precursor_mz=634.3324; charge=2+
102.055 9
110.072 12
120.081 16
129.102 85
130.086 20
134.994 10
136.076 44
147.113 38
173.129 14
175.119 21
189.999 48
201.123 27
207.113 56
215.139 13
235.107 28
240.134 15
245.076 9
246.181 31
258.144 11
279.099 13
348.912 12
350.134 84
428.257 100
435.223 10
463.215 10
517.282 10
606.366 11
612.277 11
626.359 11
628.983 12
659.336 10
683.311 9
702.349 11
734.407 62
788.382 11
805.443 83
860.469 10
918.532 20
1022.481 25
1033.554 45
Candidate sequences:
* AYDIAGSTKDVK: 99%
Mods: none
Formula: C55H90N14O20
Precursor error: +3.7 ppm
Bond coverage: 6 of 11
Protein match: DNA topoisomerase 2-alpha (TOP2A, P11388)
Protein positions: 243-254
Organism: Homo sapiens
Order not fixed by the main ion series: A1-Y2, G6-D10
Fragment assignments:
102.055 9 ?
110.072 12 ?
120.081 16 ?
129.102 85 y1-H2O
130.086 20 y1-NH3
134.994 10 ?
136.076 44 imm Y
147.113 38 y1
173.129 14 ?
175.119 21 ?
189.999 48 ?
201.123 27 ?
207.113 56 a2
215.139 13 ?
235.107 28 b2
240.134 15 ?
245.076 9 ?
246.181 31 y2
258.144 11 ?
279.099 13 int. YD
348.912 12 ?
350.134 84 b3
428.257 100 ?
435.223 10 a4
463.215 10 b4
517.282 10 y10++
606.366 11 ?
612.277 11 ?
626.359 11 ?
628.983 12 ?
659.336 10 ?
683.311 9 ?
702.349 11 ?
734.407 62 y7
788.382 11 ?
805.443 83 y8
860.469 10 ?
918.532 20 y9
1022.481 25 b10
1033.554 45 y10

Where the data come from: The sample was sourced from Homo sapiens. The sample: strain: HCC1937; material: cells; extract: HLA class I bound peptides (immunoprecipitation); method: Q Exactive. Fragmentation type: HCD.